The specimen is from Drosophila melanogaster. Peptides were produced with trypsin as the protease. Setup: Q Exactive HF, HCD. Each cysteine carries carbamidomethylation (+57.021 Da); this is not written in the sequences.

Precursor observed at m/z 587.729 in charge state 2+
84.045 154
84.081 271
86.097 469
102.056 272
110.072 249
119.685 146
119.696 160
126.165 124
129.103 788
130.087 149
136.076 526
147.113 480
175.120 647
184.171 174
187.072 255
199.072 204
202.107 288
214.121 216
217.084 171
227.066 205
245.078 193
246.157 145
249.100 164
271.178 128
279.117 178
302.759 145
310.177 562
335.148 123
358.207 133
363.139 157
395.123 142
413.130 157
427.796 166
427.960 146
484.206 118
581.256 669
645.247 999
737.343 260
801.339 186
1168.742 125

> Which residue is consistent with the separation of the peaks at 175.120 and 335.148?
A residue mass of 160.031, that of cysteine (C) with carbamidomethylation, matches the observed gap of 160.028.

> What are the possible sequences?
1) EDEGVYM(+15.99)CR [0.99]

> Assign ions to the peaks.
  175.120 y1+ +R
  335.148 y2+ +C
  645.247 y4+ +YM(+15.99)
  801.339 y6+ +GV
  245.078 b2+ +ED
  737.343 y6-CH4SO+
  227.066 b2-H2O+
  413.130 b4-H2O+
  102.056 a1+
  217.084 a2+
  84.045 imm. E-H2O
  136.076 imm. Y

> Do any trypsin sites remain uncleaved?
Missed sites: 0.

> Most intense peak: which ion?
The signal at m/z 645.247 corresponds to y4+, namely the last 4 residues (YMCR), charge 1+.

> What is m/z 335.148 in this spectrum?
mz=335.148; ion=y2+; description=the last 2 residues (CR), charge 1+

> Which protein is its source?
Titin (sls, Q9I7U4), residues 2424 to 2432.